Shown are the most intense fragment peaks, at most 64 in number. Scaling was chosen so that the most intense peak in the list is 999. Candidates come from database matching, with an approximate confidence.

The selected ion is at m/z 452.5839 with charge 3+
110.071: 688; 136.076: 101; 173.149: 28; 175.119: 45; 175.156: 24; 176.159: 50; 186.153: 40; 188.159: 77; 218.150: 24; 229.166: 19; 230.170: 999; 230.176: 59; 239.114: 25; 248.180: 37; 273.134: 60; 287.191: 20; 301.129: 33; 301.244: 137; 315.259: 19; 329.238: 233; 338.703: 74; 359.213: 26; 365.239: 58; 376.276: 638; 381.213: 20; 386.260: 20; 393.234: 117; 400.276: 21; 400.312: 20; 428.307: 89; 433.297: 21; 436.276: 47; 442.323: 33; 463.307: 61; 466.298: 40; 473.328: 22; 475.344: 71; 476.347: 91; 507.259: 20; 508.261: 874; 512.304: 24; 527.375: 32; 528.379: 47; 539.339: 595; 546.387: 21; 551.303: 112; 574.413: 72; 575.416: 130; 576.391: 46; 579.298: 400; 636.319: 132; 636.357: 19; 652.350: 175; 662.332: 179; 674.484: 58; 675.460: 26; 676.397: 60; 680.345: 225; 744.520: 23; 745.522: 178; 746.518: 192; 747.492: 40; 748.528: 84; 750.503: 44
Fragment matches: 110.071 -> Imm-H; 136.076 -> Imm-Y; 230.170 -> cleaved tag; 239.114 -> internal-TH; 273.134 -> internal-HY-CO; 301.129 -> internal-HY; 338.703 -> y3++; 365.239 -> a1; 376.276 -> y1; 393.234 -> b1; 508.261 -> b2; 539.339 -> y2; 551.303 -> a3; 579.298 -> b3; 652.350 -> a4; 662.332 -> b4-H2O; 676.397 -> y3; 680.345 -> b4
Likeliest peptide: [+229.1629]-YDATHYK[+229.1629] (99%)
Formula: C57[13C]8H96N12[15N]2O17 | Monoisotopic mass: 1354.7287 Da | Explained intensity: 68% | Bonds covered: 6 of 6 | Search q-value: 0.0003 | Order not shown by the fragments: none

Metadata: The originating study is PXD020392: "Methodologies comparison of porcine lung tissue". The sample comes from Sus scrofa domesticus. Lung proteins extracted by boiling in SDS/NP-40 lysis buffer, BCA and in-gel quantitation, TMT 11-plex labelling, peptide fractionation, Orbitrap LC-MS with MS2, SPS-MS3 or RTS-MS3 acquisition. Conditions of this sample: material: lung tissue; tmt mix: control and hydrogen sulfide inhalation lung samples; fraction: fraction 4. enzyme=trypsin. How were the spectra acquired? On Orbitrap Fusion Lumos, using HCD.